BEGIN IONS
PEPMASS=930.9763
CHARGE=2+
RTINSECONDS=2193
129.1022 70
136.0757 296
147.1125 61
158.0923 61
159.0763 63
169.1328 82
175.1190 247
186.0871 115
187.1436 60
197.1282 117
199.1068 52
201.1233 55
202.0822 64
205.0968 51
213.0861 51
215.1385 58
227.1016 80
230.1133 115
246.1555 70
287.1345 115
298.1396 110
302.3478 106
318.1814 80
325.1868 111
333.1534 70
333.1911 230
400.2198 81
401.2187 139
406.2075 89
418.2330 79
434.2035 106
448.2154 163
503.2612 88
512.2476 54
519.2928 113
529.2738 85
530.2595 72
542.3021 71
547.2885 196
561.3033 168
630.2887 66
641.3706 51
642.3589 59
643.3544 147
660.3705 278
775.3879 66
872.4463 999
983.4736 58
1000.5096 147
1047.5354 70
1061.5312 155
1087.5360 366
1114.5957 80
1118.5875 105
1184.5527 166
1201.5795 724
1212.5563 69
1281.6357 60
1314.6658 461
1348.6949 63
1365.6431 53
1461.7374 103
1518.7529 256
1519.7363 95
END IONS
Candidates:
- ITQGFINSQPDVIDSAR: very strong
Mods: none; Chemical formula: C80H129N23O28; Mass error: +0.2 ppm; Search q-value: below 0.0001; Source protein: Dynein heavy chain/ gamma chain/ flagellar outer arm (QR46_1242, A0A132NXF1); Location: 753-769
Labelled peaks: y1-NH3 = 158.0923; SA internal = 159.0763; y1 = 175.1190; QG internal = 186.0871; a2 = 187.1436; b2-H2O = 197.1282; NS internal = 202.0822; GF internal = 205.0968; PD internal = 213.0861; b2 = 215.1385; TQ internal = 230.1133; y2 = 246.1555; TQG internal = 287.1345; GFI internal = 318.1814; b3-H2O = 325.1868; QGF internal = 333.1534; y3 = 333.1911; b4 = 400.2198; TQGF internal = 434.2035; y4 = 448.2154; a5 = 519.2928; b5-H2O = 529.2738; b5-NH3 = 530.2595; b5 = 547.2885; y5 = 561.3033; b6-H2O = 642.3589; b6 = 660.3705; y7 = 775.3879; y8 = 872.4463; y9-NH3 = 983.4736; y9 = 1000.5096; y10 = 1087.5360; b11-NH3 = 1184.5527; b11 = 1201.5795; y12 = 1314.6658; y13 = 1461.7374; y14 = 1518.7529

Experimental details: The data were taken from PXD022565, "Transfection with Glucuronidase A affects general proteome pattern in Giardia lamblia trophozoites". Sample source (organism): Giardia duodenalis assemblage B. Sample conditions: strain: WBC6; material: trophozoites; genotype: wild type (untransfected); medium: modified TYI-S-33. Digestion was done with trypsin. Fragment spectra were generated by HCD and measured on Q Exactive HF.